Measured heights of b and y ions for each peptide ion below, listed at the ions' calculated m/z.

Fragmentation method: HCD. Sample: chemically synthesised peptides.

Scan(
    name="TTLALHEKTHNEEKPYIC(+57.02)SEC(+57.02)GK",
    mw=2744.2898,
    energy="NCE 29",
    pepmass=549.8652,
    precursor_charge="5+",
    masses=[147.113, 203.103, 204.134, 364.165, 370.639, 493.208, 557.239, 580.240, 621.286, 660.637, 685.808, 703.651, 740.270, 749.337, 750.329, 787.032, 807.350, 810.711, 853.354, 1016.418, 1054.972, 1113.470],
    heights=[28, 52, 24, 39, 13, 23, 30, 53, 10, 11, 12, 37, 100, 66, 26, 38, 14, 47, 27, 9, 11, 33],
    assignment=["y1", "b2", "y2", "y3", "y6^2", "y4", "y9^2", "y5", "y10^2", "y16^3", "y11^2", "y17^3", "y6", "y18^3", "y12^2", "y19^3", "y13^2", "y20^3", "y7", "y8", "y17^2", "y9"]
)

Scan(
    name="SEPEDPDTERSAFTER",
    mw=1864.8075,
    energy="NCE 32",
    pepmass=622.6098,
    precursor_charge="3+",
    masses=[175.119, 217.082, 304.162, 314.135, 405.209, 433.728, 548.773, 552.278, 606.286, 654.813, 710.347, 712.326, 776.847, 781.834, 825.374],
    heights=[8, 11, 1, 1, 1, 2, 18, 1, 2, 100, 2, 28, 23, 1, 46],
    assignment=["y1", "b2", "y2", "b3", "y3", "y7^2", "y9^2", "y4", "y10^2", "y11^2", "y6", "y12^2", "y13^2", "b14^2", "y14^2"]
)

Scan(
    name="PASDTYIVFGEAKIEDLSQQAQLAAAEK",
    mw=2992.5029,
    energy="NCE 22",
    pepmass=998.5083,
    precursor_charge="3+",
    masses=[147.113, 169.097, 256.129, 276.155, 347.193, 371.156, 418.230, 472.204, 489.267, 529.285, 602.351, 635.267, 730.409, 746.888, 748.351, 801.446, 811.409, 847.420, 868.923, 907.486, 925.465, 968.981, 994.488, 1000.518, 1033.010, 1051.510, 1074.053, 1097.039, 1123.587, 1132.558, 1180.129, 1196.587, 1253.129, 1257.680, 1261.661, 1288.648, 1312.184, 1359.685, 1413.214],
    heights=[31, 38, 25, 28, 52, 46, 58, 23, 49, 19, 28, 53, 29, 30, 65, 80, 25, 76, 73, 62, 47, 19, 85, 98, 29, 35, 100, 42, 81, 25, 61, 37, 25, 23, 42, 33, 38, 23, 60],
    assignment=["y1", "b2", "b3", "y2", "y3", "b4", "y4", "b5", "y5", "y10^2", "y6", "b6", "y7", "b14^2", "b7", "y8", "b15^2", "b8", "b16^2", "y17^2", "b17^2", "b18^2", "b9", "y19^2", "b19^2", "b10", "y20^2", "b20^2", "y21^2", "b21^2", "y22^2", "b22^2", "b23^2", "y12", "y23^2", "b24^2", "y24^2", "b26^2", "y26^2"]
)

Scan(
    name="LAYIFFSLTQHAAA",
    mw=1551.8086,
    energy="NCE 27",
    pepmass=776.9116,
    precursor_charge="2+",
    masses=[185.128, 348.192, 369.188, 461.276, 598.294, 608.344, 711.378, 798.410, 945.479, 1092.547, 1205.631, 1368.695],
    heights=[20, 100, 14, 17, 24, 22, 11, 40, 59, 90, 19, 12],
    assignment=["b2", "b3", "y4", "b4", "y6", "b5", "y7", "y8", "y9", "y10", "y11", "y12"]
)

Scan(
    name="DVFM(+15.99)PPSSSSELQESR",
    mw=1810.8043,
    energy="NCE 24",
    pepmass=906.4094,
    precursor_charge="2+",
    masses=[175.119, 215.103, 262.151, 362.171, 391.194, 509.206, 519.252, 603.784, 606.259, 652.310, 725.828, 799.362, 848.411, 935.443, 1022.475, 1109.507, 1206.560, 1303.612, 1450.648],
    heights=[1, 6, 2, 28, 3, 22, 2, 3, 1, 100, 13, 5, 1, 3, 4, 2, 10, 70, 1],
    assignment=["y1", "b2", "y2", "b3", "y3", "b4", "y4", "y11^2", "b5", "y12^2", "y13^2", "y14^2", "y7", "y8", "y9", "y10", "y11", "y12", "y13"]
)

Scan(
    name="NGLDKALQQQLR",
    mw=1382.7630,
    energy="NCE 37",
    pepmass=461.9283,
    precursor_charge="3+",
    masses=[172.072, 175.119, 285.156, 288.203, 400.183, 416.262, 492.801, 544.320, 550.315, 599.315, 635.367, 672.379, 712.399, 785.463, 856.500, 984.595, 1099.622],
    heights=[25, 62, 9, 34, 2, 50, 17, 100, 18, 6, 5, 69, 6, 82, 90, 9, 6],
    assignment=["b2", "y1", "b3", "y2", "b4", "y3", "y8^2", "y4", "y9^2", "b6", "y11^2", "y5", "b7", "y6", "y7", "y8", "y9"]
)

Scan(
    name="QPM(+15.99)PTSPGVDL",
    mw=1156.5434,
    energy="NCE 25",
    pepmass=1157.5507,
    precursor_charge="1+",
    masses=[226.119, 373.154, 500.271, 571.254, 587.304, 658.286, 785.404, 911.429, 932.439, 1026.456, 1029.492],
    heights=[1, 4, 100, 3, 24, 14, 39, 5, 10, 3, 4],
    assignment=["b2", "b3", "y5", "b5", "y6", "b6", "y8", "b9", "y9", "b10", "y10"]
)

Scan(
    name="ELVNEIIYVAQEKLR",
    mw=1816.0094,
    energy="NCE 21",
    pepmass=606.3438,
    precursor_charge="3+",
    masses=[175.119, 208.653, 243.134, 273.174, 288.203, 337.203, 342.202, 372.722, 416.298, 422.256, 456.245, 503.788, 545.341, 560.330, 585.288, 616.872, 673.399, 681.393, 698.372, 738.414, 787.949, 811.456, 843.505, 844.491, 1006.568, 1119.652],
    heights=[1, 1, 11, 1, 1, 1, 3, 3, 1, 3, 1, 16, 1, 42, 1, 43, 1, 30, 1, 100, 52, 1, 1, 2, 1, 1],
    assignment=["y1", "y3^2", "b2", "y4^2", "y2", "y5^2", "b3", "y6^2", "y3", "y7^2", "b4", "y8^2", "y4", "y9^2", "b5", "y10^2", "y5", "y11^2", "b6", "y12^2", "y13^2", "b7", "y7", "y14^2", "y8", "y9"]
)

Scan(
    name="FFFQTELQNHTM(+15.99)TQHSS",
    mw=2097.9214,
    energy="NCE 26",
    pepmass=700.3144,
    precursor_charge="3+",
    masses=[193.082, 295.144, 330.141, 442.213, 458.199, 472.698, 529.720, 559.247, 570.271, 593.749, 650.291, 671.319, 714.812, 765.336, 770.848, 800.361, 807.330, 821.372, 829.365, 902.900, 913.445, 944.389, 953.931, 976.434, 1058.432, 1186.491, 1299.575, 1428.617, 1529.665],
    heights=[2, 63, 9, 8, 1, 1, 3, 2, 4, 4, 14, 2, 17, 67, 1, 1, 4, 20, 33, 100, 1, 2, 1, 10, 3, 1, 1, 1, 1],
    assignment=["y2", "b2", "y3", "b3", "y4", "y8^2", "y9^2", "y5", "b4", "y10^2", "y11^2", "b5", "y12^2", "y13^2", "b12^2", "b6", "y7", "b13^2", "y14^2", "y15^2", "b7", "y8", "b15^2", "y16^2", "y9", "y10", "y11", "y12", "y13"]
)

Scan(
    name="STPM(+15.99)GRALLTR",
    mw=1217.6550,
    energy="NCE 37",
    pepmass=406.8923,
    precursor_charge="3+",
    masses=[175.119, 189.087, 276.167, 365.240, 389.251, 393.751, 467.269, 502.335, 515.795, 573.372],
    heights=[100, 38, 15, 4, 25, 75, 32, 14, 40, 38],
    assignment=["y1", "b2", "y2", "y6^2", "y3", "y7^2", "y8^2", "y4", "y9^2", "y5"]
)

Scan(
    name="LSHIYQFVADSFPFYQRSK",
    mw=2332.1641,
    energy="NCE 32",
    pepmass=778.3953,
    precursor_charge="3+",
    masses=[147.113, 201.123, 234.145, 338.182, 341.188, 390.246, 445.232, 451.266, 463.248, 494.766, 518.305, 536.782, 580.298, 587.798, 614.330, 631.314, 637.812, 673.330, 681.368, 742.388, 796.399, 828.436, 860.428, 889.457, 925.489, 941.960, 988.525, 998.502, 1059.562, 1072.557, 1159.589, 1174.589, 1261.621, 1274.616, 1345.654, 1444.722],
    heights=[6, 7, 2, 29, 3, 5, 8, 12, 55, 5, 7, 7, 4, 3, 6, 3, 3, 4, 17, 15, 3, 15, 6, 22, 100, 12, 15, 3, 6, 10, 8, 5, 6, 7, 10, 3],
    assignment=["y1", "b2", "y2", "b3", "y5^2", "y3", "b7^2", "b4", "y7^2", "b8^2", "y4", "y8^2", "y9^2", "b10^2", "b5", "b11^2", "y10^2", "y11^2", "y5", "b6", "y13^2", "y6", "y14^2", "b7", "y7", "y15^2", "b8", "y16^2", "b9", "y8", "y9", "b10", "b11", "y10", "y11", "y12"]
)

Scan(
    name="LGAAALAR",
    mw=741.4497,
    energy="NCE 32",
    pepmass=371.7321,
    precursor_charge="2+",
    masses=[171.113, 175.119, 242.150, 246.156, 313.187, 359.240, 430.277, 501.314, 572.352, 629.373],
    heights=[37, 28, 11, 6, 2, 10, 29, 35, 33, 100],
    assignment=["b2", "y1", "b3", "y2", "b4", "y3", "y4", "y5", "y6", "y7"]
)

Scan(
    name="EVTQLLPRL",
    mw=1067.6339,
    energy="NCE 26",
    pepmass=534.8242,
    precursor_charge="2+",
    masses=[132.102, 229.118, 249.674, 288.203, 330.166, 370.245, 385.256, 420.769, 458.225, 469.277, 470.303, 498.340, 571.309, 611.424, 684.393, 739.482, 840.530, 939.599],
    heights=[1, 21, 1, 5, 5, 5, 100, 32, 6, 1, 1, 80, 13, 84, 4, 32, 58, 1],
    assignment=["y1", "b2", "y4^2", "y2", "b3", "y6^2", "y3", "y7^2", "b4", "b8^2", "y8^2", "y4", "b5", "y5", "b6", "y6", "y7", "y8"]
)